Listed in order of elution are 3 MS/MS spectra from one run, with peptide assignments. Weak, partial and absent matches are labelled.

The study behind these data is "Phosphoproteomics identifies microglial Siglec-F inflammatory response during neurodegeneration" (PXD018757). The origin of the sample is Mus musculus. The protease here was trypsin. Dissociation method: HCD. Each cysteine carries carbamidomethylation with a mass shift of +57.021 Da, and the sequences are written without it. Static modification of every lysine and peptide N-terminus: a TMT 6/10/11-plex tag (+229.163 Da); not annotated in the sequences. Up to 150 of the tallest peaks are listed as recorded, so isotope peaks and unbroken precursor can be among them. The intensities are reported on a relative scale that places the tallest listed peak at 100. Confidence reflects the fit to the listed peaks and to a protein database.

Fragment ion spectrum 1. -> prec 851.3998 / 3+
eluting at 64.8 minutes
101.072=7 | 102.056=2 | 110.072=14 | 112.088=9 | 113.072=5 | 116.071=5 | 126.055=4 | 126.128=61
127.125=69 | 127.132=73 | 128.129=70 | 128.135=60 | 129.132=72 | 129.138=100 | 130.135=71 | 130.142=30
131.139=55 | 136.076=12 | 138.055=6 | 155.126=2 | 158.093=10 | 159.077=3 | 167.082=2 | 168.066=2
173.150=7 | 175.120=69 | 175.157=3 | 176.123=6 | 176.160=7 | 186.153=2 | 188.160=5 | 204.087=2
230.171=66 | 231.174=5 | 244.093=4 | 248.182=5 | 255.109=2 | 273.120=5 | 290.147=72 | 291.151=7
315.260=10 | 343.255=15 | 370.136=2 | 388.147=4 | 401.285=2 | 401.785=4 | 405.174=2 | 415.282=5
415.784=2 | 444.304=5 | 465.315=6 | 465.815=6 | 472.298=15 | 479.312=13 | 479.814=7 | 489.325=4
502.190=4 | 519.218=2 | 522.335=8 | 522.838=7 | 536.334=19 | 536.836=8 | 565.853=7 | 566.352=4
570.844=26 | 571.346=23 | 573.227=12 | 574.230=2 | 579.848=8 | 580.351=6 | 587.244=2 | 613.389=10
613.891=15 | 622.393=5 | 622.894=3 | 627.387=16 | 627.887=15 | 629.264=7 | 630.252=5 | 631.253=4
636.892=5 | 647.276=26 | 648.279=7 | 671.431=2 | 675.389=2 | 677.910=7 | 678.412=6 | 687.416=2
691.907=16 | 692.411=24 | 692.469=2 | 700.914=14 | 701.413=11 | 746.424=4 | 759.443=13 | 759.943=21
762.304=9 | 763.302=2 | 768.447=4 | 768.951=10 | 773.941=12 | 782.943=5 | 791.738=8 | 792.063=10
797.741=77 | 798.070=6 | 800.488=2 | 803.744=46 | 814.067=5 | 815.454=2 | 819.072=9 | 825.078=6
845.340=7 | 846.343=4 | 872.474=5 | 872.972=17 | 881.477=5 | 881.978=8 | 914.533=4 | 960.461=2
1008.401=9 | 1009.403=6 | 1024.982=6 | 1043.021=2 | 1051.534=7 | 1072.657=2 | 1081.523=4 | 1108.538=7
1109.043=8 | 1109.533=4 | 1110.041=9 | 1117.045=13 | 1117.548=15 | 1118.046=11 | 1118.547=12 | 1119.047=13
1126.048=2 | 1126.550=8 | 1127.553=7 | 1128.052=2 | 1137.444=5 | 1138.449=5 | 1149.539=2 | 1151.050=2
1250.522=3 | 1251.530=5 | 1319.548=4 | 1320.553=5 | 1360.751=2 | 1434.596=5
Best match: LEKQNS(+79.97)LEYM(+15.99)DQNDDR [80%]; else LEKQNSLEY(+79.97)M(+15.99)DQNDDR [20%]
The site of the modification is ambiguous.
Species: Mus musculus
Interpreted peaks, assuming the first: imm. Q at 101.07, imm. E at 102.06, imm. R-NH3 at 112.09, tag reporter at 126.13, tag reporter at 127.13, tag reporter at 127.13, tag reporter at 128.13, tag reporter at 128.14, tag reporter at 129.13, tag reporter at 129.14, tag reporter at 130.14, tag reporter at 130.14, tag reporter at 131.14, imm. Y at 136.08, y1-NH3+ at 158.09, y1+ at 175.12, y1+ iso1 at 176.12, intact tag at 230.17, intact tag iso1 at 231.17, y2-NH3+ at 273.12, y2+ at 290.15, y2+ iso1 at 291.15, a1+ at 315.26, b1+ at 343.26, y3-NH3+ at 388.15, y3+ at 405.17, b3++ at 415.28, b3++ iso1 at 415.78, a2+ at 444.30, b2+ at 472.30, b4++ at 479.31, b4++ iso1 at 479.81, y4-NH3+ at 502.19, y4+ at 519.22, b5++ at 536.33, b5++ iso1 at 536.84, b6-H3PO4++ at 570.84, b6-H3PO4++ iso1 at 571.35, b7-H3PO4++ at 627.39, b7-H3PO4++ iso1 at 627.89, y5-H2O+ at 629.26, y5-NH3+ at 630.25, y5+ at 647.28, y5+ iso1 at 648.28, b8-H3PO4++ at 691.91, b8-H3PO4++ iso1 at 692.41, y6+ at 762.30, y6+ iso1 at 763.30, y7-CH4SO+ at 845.34, y7-CH4SO+ iso1 at 846.34, y8-CH4SO+ at 1008.40, y8-CH4SO+ iso1 at 1009.40, y9-CH4SO+ at 1137.44, y9-CH4SO+ iso1 at 1138.45

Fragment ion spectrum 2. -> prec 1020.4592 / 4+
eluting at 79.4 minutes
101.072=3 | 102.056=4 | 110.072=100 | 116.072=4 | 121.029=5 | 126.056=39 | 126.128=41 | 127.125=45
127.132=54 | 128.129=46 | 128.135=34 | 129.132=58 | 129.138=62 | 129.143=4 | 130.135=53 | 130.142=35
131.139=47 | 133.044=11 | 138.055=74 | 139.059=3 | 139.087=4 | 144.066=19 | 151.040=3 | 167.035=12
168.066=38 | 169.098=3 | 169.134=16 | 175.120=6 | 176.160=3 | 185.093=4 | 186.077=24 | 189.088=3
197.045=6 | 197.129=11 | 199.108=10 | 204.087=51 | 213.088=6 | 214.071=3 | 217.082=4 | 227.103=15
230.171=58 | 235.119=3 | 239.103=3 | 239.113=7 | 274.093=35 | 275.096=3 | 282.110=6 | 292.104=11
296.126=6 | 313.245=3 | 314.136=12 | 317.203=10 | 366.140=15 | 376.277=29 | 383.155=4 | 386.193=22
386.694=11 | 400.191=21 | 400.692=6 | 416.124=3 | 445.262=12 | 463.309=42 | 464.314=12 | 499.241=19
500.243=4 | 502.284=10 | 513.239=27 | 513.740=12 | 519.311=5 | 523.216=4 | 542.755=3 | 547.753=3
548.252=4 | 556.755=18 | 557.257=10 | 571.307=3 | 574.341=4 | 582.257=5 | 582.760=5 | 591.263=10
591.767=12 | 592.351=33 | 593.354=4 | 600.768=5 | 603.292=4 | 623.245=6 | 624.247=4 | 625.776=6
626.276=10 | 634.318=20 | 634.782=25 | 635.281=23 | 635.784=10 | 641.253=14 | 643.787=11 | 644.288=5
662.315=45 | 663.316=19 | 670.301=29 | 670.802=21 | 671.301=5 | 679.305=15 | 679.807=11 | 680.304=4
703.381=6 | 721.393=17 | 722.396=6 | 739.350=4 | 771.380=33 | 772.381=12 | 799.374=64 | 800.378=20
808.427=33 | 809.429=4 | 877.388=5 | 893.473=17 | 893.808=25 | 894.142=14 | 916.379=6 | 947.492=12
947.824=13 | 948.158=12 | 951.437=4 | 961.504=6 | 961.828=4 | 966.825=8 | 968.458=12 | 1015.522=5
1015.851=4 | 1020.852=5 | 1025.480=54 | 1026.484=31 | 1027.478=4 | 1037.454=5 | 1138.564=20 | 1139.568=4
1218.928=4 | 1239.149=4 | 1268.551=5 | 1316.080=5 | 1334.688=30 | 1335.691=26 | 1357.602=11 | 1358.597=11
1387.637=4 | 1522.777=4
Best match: SQGCHPESSSAPSS(+79.97)PDALHTDTADPVLGCSEESK [60%]; else SQGCHPESSSAPS(+79.97)SPDALHTDTADPVLGCSEESK [20%]; else SQGCHPESSSAPSSPDALHT(+79.97)DTADPVLGCSEESK [5%]
The site of the modification is ambiguous.
Species: Mus musculus
Interpreted peaks, assuming the first: imm. Q at 101.07, imm. E at 102.06, imm. H at 110.07, tag reporter at 126.13, tag reporter at 127.13, tag reporter at 127.13, tag reporter at 128.13, tag reporter at 128.14, tag reporter at 129.13, tag reporter at 129.14, tag reporter at 129.14, tag reporter at 130.14, tag reporter at 130.14, tag reporter at 131.14, imm. C(cam) at 133.04, internal AP at 169.10, internal PV-CO at 169.13, internal PS at 185.09, internal ES-CO at 189.09, internal PV at 197.13, internal PE-CO at 199.11, internal PD at 213.09, internal ES at 217.08, internal PE at 227.10, intact tag at 230.17, internal HP at 235.12, internal HT at 239.11, internal PES-H2O at 296.13, internal PES at 314.14, b1+ at 317.20, y1+ at 376.28, b5++ at 400.19, b5++ iso1 at 400.69, b2+ at 445.26, y2+ at 463.31, y2+ iso1 at 464.31, b3+ at 502.28, b7++ at 513.24, b7++ iso1 at 513.74, b8-H2O++ at 547.75, b8-H2O++ iso1 at 548.25, b8++ at 556.76, b8++ iso1 at 557.26, y3-H2O+ at 574.34, b9-H2O++ at 591.26, b9-H2O++ iso1 at 591.77, y3+ at 592.35, y3+ iso1 at 593.35, a4+ at 634.32, b10-H2O++ at 634.78, b10-H2O++ iso1 at 635.28, b10-H2O++ iso2 at 635.78, b10++ at 643.79, b10++ iso1 at 644.29, b4+ at 662.32, b4+ iso1 at 663.32, b11-H2O++ at 670.30, b11-H2O++ iso1 at 670.80, b11-H2O++ iso2 at 671.30, b11++ at 679.31, b11++ iso1 at 679.81, b11++ iso2 at 680.30, y4-H2O+ at 703.38, y4+ at 721.39, y4+ iso1 at 722.40, a5+ at 771.38, a5+ iso1 at 772.38, b5+ at 799.37, b5+ iso1 at 800.38, y5+ at 808.43, y5+ iso1 at 809.43, y6-NH3+ at 951.44, y6+ at 968.46, y8+ at 1138.56, y8+ iso1 at 1139.57, b10-H2O+ at 1268.55, y10+ at 1334.69, y10+ iso1 at 1335.69, b11+ at 1357.60, b11+ iso1 at 1358.60

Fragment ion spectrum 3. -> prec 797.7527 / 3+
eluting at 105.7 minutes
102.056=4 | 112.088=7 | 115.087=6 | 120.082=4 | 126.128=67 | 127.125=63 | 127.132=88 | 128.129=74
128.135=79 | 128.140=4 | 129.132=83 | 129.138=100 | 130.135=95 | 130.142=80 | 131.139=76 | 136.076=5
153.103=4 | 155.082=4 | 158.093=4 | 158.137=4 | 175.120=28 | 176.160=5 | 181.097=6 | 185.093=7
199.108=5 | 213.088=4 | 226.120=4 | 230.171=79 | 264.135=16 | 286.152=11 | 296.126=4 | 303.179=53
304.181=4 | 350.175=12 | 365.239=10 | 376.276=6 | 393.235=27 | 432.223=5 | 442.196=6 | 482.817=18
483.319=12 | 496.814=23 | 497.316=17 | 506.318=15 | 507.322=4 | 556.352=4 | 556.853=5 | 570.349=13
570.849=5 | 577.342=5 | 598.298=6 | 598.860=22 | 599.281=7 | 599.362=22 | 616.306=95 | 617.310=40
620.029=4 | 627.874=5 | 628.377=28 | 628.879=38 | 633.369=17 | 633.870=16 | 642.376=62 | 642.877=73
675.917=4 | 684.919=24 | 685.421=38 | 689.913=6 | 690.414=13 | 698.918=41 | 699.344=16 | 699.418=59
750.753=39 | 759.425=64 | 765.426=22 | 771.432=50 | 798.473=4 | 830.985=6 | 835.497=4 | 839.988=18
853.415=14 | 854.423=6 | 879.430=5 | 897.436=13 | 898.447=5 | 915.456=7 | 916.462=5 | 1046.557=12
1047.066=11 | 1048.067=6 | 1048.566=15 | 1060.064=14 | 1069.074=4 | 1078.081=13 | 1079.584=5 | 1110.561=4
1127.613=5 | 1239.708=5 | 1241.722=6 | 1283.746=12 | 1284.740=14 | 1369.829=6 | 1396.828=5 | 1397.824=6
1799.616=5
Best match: YIKEFGSLPTT(+79.97)PSEQR [98%]
Calculated mass: 2390.2289 Da | Backbone bonds with an ion: 11 of 15 | Species: Mus musculus
Interpreted peaks: imm. E at 102.06, imm. R-NH3 at 112.09, imm. F at 120.08, tag reporter at 126.13, tag reporter at 127.13, tag reporter at 127.13, tag reporter at 128.13, tag reporter at 128.14, tag reporter at 128.14, tag reporter at 129.13, tag reporter at 129.14, tag reporter at 130.14, tag reporter at 130.14, tag reporter at 131.14, imm. Y at 136.08, y1-NH3+ at 158.09, y1+ at 175.12, intact tag at 230.17, y2-NH3+ at 286.15, y2+ at 303.18, y2+ iso1 at 304.18, y6-H3PO4++ at 350.18, a1+ at 365.24, b1+ at 393.24, y3+ at 432.22, internal PSEQ at 442.20, b4++ at 496.81, b4++ iso1 at 497.32, b2+ at 506.32, b2+ iso1 at 507.32, b5++ at 570.35, b5++ iso1 at 570.85, y5-H2O+ at 598.30, b6++ at 598.86, y5-NH3+ at 599.28, b6++ iso1 at 599.36, y5+ at 616.31, y5+ iso1 at 617.31, b7-H2O++ at 633.37, b7-H2O++ iso1 at 633.87, b7++ at 642.38, b7++ iso1 at 642.88, b8-H2O++ at 689.91, b8++ at 698.92, y6-H3PO4+ at 699.34, b8++ iso1 at 699.42, b7+ at 1283.75, b7+ iso1 at 1284.74, b8+ at 1396.83, b8+ iso1 at 1397.82